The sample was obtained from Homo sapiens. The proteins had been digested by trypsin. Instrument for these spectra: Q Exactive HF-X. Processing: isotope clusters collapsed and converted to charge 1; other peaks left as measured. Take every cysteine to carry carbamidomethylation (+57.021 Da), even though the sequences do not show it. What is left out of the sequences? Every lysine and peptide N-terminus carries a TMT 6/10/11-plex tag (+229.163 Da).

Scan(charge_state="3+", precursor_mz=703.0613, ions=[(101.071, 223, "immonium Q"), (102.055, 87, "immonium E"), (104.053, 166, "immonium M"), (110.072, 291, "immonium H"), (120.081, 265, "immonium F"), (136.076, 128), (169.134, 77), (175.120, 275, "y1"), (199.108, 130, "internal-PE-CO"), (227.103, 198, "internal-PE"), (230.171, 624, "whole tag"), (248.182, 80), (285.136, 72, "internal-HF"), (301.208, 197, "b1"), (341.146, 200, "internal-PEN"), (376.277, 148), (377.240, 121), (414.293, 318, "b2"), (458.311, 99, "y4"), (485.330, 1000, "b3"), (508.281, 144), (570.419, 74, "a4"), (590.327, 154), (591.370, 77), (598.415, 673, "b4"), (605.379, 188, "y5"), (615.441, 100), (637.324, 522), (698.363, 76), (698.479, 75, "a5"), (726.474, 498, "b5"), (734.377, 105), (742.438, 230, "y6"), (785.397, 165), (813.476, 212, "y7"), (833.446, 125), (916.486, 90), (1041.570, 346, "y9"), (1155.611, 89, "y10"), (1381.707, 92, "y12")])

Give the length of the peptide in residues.
17 residues.

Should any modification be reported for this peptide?
Negative.

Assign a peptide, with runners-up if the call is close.
AIALQPENPMAHFLLGR
Assignment confidence: 99%

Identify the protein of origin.
Regulator of microtubule dynamics protein 3 (RMDN3, Q96TC7), residues 355 to 371.

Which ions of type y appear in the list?
y1, y4, y5, y6, y7, y9, y10 and y12.